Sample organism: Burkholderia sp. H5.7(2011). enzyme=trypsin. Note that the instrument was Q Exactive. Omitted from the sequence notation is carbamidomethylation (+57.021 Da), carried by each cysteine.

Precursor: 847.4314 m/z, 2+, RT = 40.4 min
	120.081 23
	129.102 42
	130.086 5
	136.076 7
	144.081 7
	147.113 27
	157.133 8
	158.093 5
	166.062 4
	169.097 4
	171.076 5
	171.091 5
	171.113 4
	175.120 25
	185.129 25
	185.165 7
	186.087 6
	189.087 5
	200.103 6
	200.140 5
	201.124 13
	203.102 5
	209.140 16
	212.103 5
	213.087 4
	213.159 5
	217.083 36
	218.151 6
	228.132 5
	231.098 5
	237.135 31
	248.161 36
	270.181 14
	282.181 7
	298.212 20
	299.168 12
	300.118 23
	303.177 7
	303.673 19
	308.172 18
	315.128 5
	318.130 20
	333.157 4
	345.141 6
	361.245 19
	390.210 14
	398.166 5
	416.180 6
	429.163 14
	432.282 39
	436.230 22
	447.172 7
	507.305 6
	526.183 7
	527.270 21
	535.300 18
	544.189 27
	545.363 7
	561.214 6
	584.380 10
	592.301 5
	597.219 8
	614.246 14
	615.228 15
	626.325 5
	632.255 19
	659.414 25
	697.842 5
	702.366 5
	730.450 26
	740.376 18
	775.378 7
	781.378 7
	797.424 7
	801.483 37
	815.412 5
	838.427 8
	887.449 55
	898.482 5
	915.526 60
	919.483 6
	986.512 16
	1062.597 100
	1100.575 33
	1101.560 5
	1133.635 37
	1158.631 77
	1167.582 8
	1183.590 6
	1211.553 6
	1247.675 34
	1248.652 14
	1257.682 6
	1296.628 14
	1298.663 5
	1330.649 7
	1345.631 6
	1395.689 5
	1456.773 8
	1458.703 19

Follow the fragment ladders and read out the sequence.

Precursor record: m/z 847.4314 | charge 2+ | neutral mass 1692.848 Da.

y-ion series, C-terminus onward, starting at 19.018 (water plus a proton):
y1 147.113: +128.095 = K
y2 248.161: +101.048 = T
y3 361.245: +113.084 = L/I
y4 432.282: +71.037 = A
y5 545.363: +113.081 = L/I
y6 659.414: +114.051 = N
y7 730.450: +71.036 = A
y8 801.483: +71.033 = A
y9 915.526: +114.043 = N
y10 1062.597: +147.071 = F
y11 1133.635: +71.038 = A
y12 1247.675: +114.040 = N
Intact peptide (MH+) less the final y ion: 446.18 = a stretch of undetermined residues

From the N-terminus, the b series, with one proton (1.007) as its origin:
b2 217.083: +216.076 = possibly D + T, or E + S (order not shown)
b3 318.130: +101.047 = T
b4 447.172: +129.042 = E
b5 561.214: +114.042 = N
b6 632.255: +71.041 = A

So far the sequence reads (216.076 Da)TENAFNAANLALTK, with masses in place of the unread parts. L stands for leucine or isoleucine, which have the same mass.

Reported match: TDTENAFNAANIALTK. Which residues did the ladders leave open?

Gap 216.076 -> TD (216.075)
Whole peptide: calculated 1692.832 Da, measured 1692.848.

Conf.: 0.99
Peak labels:
y1 147.113
y2 248.161
y3 361.245
y4 432.282
y5 545.363
y6 659.414
y7 730.450
y8 801.483
y9 915.526
y10 1062.597
y11 1133.635
y12 1247.675
b2 217.083
b3 318.130
b4 447.172
b5 561.214
b6 632.255
y1-H2O 129.102
y1-NH3 130.086
b3-H2O 300.118
b4-H2O 429.163
b5-NH3 544.189
b6-H2O 614.246
b6-NH3 615.228
a2 189.087
prec-H2O(2+) 838.427
int. IA-CO 157.133
int. NA-CO 158.093
int. IA 185.129
int. NA 186.087
int. TE-CO 203.102
int. TE-H2O 213.087
int. TE 231.098
int. IAL 298.212
int. ENA 315.128
int. NAF 333.157
int. TEN 345.141
int. TENA 416.180
F immonium 120.081
Probably co-isolated: VHAQVPAAGELAIFNR/2 at m/z 846.97, with y1 175.120, b2 237.135, b3 308.172, b4 436.230, b5 535.300, y11 1158.631